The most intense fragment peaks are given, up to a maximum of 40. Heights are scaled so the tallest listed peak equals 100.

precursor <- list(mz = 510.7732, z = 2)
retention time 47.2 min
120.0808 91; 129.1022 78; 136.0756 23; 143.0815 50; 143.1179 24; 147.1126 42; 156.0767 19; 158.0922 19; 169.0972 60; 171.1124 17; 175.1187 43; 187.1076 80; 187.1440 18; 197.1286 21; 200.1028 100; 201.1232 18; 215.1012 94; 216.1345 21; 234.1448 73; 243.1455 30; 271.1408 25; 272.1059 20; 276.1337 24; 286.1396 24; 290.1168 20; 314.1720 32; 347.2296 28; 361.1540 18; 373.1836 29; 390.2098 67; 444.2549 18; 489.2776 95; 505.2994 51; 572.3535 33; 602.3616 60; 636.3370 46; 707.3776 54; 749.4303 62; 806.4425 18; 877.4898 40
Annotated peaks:
- 147.1126: y(1)
- 234.1448: y(2)
- 347.2296: y(3)
- 505.2994: y(5)
- 636.3370: y(6)
- 707.3776: y(7)
- 806.4425: y(8)
- 215.1012: b(2)
- 314.1720: b(3)
- 129.1022: y(1)-H2O
- 216.1345: y(2)-H2O
- 187.1076: a(2)
- 272.1059: int. MGT-H2O
- 286.1396: int. DVA
- 290.1168: int. MGT
- 361.1540: int. AMGT
Peptide: VDVAMGTLSK - 99%
PTMs: none | Matched intensity: 41% | Bond coverage: 7 of 9 | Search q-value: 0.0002 | Observed mass: 1019.532 Da
Likely interfering peptide: AAGAFIVGTGR, 2+, precursor 510.29. Ions: b(2) 143.0815, y(1) 175.1187, b(3) 200.1028, b(4) 271.1408, y(4) 390.2098, y(5) 489.2776, y(6) 602.3616, y(7) 749.4303, y(9) 877.4898

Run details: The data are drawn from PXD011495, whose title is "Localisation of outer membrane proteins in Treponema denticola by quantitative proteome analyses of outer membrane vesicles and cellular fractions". The biological source of the sample is Treponema denticola ATCC 35405. The sample: strain: ATCC 35405. Peptides were generated by digestion with trypsin. Acquired on Q Exactive.